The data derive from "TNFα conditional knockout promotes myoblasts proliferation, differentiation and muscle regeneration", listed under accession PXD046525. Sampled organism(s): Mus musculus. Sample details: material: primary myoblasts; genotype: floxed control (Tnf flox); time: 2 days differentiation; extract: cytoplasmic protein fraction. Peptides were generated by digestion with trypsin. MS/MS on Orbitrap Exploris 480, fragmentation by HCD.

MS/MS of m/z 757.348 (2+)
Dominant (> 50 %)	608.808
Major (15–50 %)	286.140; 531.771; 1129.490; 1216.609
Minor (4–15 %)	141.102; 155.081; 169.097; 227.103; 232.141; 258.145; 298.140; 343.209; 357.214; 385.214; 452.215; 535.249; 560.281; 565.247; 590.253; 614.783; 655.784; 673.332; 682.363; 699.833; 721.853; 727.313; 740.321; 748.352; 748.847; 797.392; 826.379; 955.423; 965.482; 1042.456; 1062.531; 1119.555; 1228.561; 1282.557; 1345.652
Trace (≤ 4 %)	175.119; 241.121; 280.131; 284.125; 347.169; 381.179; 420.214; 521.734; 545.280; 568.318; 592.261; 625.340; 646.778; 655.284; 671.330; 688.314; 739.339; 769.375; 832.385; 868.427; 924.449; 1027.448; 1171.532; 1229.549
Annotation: y1 +R (175.119); y2 +G (232.141); y3 +D (347.169); y5 +NE (590.253); y6 +H (727.313); y7 +V (826.379); y8 +E (955.423); y9 +S (1042.456); y9++ (521.734); y10 +S (1129.490); y10++ (565.247); y11 +V (1228.561); y11++ (614.783); y12++ +L (671.330); y13++ +G (699.833); b3 +N(+0.98)GL (286.140); b7 (688.314); b9 +VH (924.449); b12 +NED (1282.557); b8-H2O (769.375); a3 (258.145); int(GLVS) (357.214)
Proposed peptide: N(+0.98)GLVSSEVHNEDGR (prob. 0.99)
Formula: C60H96N20O26
Matched intensity: 30%
Backbone bonds with an ion: 12 of 13
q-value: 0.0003
Taxon: Mus musculus
Neutral mass: 1512.681 Da